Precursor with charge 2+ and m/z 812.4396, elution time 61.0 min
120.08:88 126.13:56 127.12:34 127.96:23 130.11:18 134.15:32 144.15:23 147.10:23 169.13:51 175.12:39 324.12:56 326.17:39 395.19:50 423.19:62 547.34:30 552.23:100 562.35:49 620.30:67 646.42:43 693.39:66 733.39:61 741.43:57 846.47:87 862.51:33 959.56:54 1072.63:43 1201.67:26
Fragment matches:
- 552.23: b5
- 846.47: y7
- 620.30: y5
- 423.19: b4
- 733.39: y6
- 324.12: b3
- 959.56: y8
- 395.19: a4
- 1072.63: y9
- 326.17: int. PVE
- 175.12: y1
- 1201.67: y10
Sequence: Q(-nh3)DPVELLLLSTQER, 70%

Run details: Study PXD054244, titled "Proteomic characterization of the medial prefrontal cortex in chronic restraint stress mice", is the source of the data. Sample source (organism): Mus musculus. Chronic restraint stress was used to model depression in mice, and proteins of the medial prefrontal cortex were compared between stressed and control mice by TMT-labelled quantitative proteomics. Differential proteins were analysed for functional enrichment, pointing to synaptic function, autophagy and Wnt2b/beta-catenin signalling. Digestion enzyme: trypsin. Spectrometer: Orbitrap Fusion Lumos.